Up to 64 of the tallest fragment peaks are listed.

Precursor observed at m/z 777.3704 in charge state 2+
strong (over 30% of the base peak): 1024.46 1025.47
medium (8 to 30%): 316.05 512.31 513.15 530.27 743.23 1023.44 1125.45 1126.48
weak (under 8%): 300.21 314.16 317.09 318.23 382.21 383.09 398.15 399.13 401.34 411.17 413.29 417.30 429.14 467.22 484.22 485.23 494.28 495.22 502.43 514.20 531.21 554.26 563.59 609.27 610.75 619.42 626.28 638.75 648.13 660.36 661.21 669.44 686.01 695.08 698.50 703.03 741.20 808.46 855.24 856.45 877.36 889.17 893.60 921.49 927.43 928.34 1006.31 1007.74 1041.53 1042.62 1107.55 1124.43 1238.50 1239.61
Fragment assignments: 316.05 is b3 | 411.17 is b4-H2O | 429.14 is b4 | 512.31 is b5-H2O | 530.27 is b5 | 531.21 is b5 iso1 | 626.28 is y5 | 669.44 is y12++ | 741.20 is y6 | 856.45 is y7 | 927.43 is y8 | 1006.31 is y9-H2O | 1023.44 is b10-H2O | 1024.46 is y9 | 1025.47 is y9 iso1 | 1041.53 is b10 | 1042.62 is b10 iso1 | 1107.55 is y10-H2O | 1125.45 is y10 | 1126.48 is y10 iso1 | 1238.50 is y11 | 1239.61 is y11 iso1
Possible identities:
1) SEVLTPADDIN(deam)HIE (strong)
Modified residues: deamidation on N11 | Monoisotopic mass: 1552.7257 Da | Bonds covered: 9 of 13 | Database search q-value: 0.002 | Source protein: Probable pyridoxal 5'-phosphate synthase subunit PDX1 (snz1, O14027) | Taxon: Schizosaccharomyces pombe | Residues the ladder does not order: S1-E2, N11-E14

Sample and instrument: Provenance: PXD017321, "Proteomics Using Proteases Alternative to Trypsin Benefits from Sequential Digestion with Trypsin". The biological material was derived from Schizosaccharomyces pombe OY26. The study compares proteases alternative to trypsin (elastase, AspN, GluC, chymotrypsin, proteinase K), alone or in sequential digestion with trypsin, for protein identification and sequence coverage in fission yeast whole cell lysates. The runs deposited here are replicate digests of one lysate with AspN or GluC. Digestion protease: Glu-C. Mass spectrometer: LTQ Orbitrap Elite. Fragmentation method: CID. Fragments were measured at unit resolution, so match them within 0.5 m/z.